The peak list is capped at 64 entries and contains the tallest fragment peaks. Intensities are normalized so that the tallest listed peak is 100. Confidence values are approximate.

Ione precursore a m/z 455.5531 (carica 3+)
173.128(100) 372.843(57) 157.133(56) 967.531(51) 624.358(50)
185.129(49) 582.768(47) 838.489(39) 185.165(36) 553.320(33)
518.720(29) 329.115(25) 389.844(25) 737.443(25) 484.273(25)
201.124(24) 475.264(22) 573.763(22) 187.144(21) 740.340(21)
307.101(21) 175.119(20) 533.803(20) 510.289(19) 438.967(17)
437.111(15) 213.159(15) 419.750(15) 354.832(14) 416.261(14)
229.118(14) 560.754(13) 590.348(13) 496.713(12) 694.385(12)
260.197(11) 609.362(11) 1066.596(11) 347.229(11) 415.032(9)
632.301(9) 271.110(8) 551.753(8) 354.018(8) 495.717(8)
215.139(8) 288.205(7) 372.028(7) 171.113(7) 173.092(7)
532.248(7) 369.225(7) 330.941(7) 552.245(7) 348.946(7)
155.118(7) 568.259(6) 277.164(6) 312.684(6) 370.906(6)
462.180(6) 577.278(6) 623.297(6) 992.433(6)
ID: TVTAMDVVYSLK plus a calcium ion in place of two protons (+37.947 Da), site not determined
Match probability: 0.90
From protein: Histone H4 (LOC104241110, A0A1U7XTQ5) | Position in protein: 81-92
Marked peaks:
* 173.128 = a2
* 201.124 = b2
* 260.197 = y2
* 347.229 = y3
* 510.289 = y4
* 532.248 = y9++
* 573.763 = y10-H2O++
* 582.768 = y10++
* 609.362 = y5
* 623.297 = y11-H2O++
* 632.301 = y11++

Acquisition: The specimen is from Nicotiana benthamiana. Experimental condition: material: leaf; treatment: AZD-8055 (TOR inhibitor); dose: 10 µM. Cleavage enzyme: trypsin. These are HCD spectra acquired on Q Exactive.